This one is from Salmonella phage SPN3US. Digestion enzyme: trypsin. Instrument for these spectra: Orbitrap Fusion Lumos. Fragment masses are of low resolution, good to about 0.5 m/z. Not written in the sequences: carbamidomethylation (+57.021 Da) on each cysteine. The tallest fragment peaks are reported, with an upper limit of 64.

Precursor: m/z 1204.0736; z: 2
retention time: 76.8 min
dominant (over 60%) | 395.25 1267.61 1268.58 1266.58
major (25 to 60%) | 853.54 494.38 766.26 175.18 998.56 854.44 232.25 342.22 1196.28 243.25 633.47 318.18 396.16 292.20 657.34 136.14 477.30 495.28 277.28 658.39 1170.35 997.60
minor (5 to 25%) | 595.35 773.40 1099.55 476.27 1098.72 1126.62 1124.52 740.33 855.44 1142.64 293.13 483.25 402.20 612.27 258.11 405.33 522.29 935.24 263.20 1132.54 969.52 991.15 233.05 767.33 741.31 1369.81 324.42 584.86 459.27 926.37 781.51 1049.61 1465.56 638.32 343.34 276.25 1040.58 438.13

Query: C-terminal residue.
Arginine, R.

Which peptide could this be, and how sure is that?
YTAFEQWNTPATGSPVYVYGR [0.99]

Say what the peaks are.
175.18 [y1 +R]; 232.25 [y2 +G]; 395.25 [y3 +Y]; 494.38 [y4 +V]; 657.34 [y5 +Y]; 853.54 [y7 +PV]; 997.60 [y9 +GS]; 1098.72 [y10 +T]; 1266.58 [y12 +PA]; 483.25 [b4]; 612.27 [b5 +E]; 740.33 [b6 +Q]; 926.37 [b7 +W]; 1040.58 [b8 +N]; 476.27 [y4-H2O]; 477.30 [y4-NH3]; 318.18 [b3-H2O]; 1124.52 [b9-NH3]; 396.16 [y3 13C]

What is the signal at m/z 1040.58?
The peak at m/z 1040.58 comes from b8, that is, the first 8 residues (YTAFEQWN), charge 1+.